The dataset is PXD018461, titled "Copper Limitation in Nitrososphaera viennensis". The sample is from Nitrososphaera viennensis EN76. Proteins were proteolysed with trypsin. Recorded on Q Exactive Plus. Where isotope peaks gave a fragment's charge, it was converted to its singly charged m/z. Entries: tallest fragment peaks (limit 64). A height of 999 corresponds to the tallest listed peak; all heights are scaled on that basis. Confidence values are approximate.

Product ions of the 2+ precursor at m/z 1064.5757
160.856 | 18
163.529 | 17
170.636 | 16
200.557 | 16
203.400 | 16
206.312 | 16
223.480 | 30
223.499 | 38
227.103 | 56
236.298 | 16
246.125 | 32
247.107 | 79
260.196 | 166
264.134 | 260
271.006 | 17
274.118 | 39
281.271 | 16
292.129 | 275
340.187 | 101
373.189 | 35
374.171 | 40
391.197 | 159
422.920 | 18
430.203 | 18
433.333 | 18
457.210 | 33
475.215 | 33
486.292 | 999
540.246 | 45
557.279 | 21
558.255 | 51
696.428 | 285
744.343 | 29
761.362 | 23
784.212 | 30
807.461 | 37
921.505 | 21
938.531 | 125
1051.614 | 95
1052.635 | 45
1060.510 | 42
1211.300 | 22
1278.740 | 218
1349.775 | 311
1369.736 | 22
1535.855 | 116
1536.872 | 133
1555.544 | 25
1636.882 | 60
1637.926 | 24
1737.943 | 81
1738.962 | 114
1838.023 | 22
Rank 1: QYVTTWANLLNQPIPELK
Est. probability: 99%
Modifications: none
Monoisotopic mass: 2127.1364 Da
Share of listed intensity explained: 77%
Cleavages seen: 10 of 17
Observed mass: 2127.137 Da
Residues whose order the peaks leave open: Q1-Y2, N8-L9, N11-Q12, P13-I14, P15-E16, L17-K18
Peaks accounted for:
260.196  y2
486.292  y4
696.428  y6
938.531  y8
1051.614  y9
1278.740  y11
1349.775  y12
1535.855  y13
1737.943  y15
292.129  b2
391.197  b3
807.461  y7-NH3
921.505  y8-NH3
274.118  b2-H2O
373.189  b3-H2O
374.171  b3-NH3
475.215  b4-NH3
761.362  b6-H2O
1060.510  b9-NH3
264.134  a2
227.103  internal-PE
340.187  internal-IPE